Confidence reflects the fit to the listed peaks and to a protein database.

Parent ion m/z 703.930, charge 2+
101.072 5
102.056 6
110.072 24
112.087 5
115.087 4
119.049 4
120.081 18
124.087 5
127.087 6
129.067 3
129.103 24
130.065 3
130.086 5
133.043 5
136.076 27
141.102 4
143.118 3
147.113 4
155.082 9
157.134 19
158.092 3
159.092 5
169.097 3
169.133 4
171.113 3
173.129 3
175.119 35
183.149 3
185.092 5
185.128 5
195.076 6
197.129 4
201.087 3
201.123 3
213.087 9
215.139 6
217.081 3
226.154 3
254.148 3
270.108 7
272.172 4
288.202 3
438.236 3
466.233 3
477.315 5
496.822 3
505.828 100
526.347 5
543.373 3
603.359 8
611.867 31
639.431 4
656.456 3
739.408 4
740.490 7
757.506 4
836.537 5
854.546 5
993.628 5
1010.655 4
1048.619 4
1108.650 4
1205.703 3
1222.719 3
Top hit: ALPDGPVTIVIRR
Match probability: 99%
Modified residues: none | Calculated monoisotopic mass: 1405.8405 Da | Bond coverage: 7 of 12 | From protein: Pro-interleukin-16 (IL16, Q14005) | Location: 1306-1318 | Species: Homo sapiens | Measured neutral mass: 1405.845 Da
Peak identities: R-NH3 immonium (112.087); int. GP-CO (127.087); int. GP (155.082); a2 (157.134); y1-NH3 (158.092); int. PV-CO (169.133); int. VT-CO (173.129); y1 (175.119); int. PD-CO (185.092); b2 (185.128); int. PV (197.129); int. VT (201.123); int. PD (213.087); int. TI (215.139); int. GPV (254.148); int. PDG (270.108); int. PDGPV (466.233); y8++ (477.315); y9-H2O++ (496.822); y9++ (505.828); y4-NH3 (526.347); y4 (543.373); y11-NH3++ (603.359); y11++ (611.867); y5-NH3 (639.431); y5 (656.456); y6 (757.506); y9-NH3 (993.628); y9 (1010.655); y10-NH3 (1108.650); y11-NH3 (1205.703); y11 (1222.719)

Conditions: Species: Homo sapiens. The study maps proteome changes in primary human peripheral blood mononuclear cells upon inflammatory stimulation and the counter-regulation by dexamethasone. This dataset holds the nuclear protein fraction of inflammation-stimulated cells from three donors, each split into four parts measured in duplicate. Protein cleavage by trypsin. Ion dissociation was performed by HCD.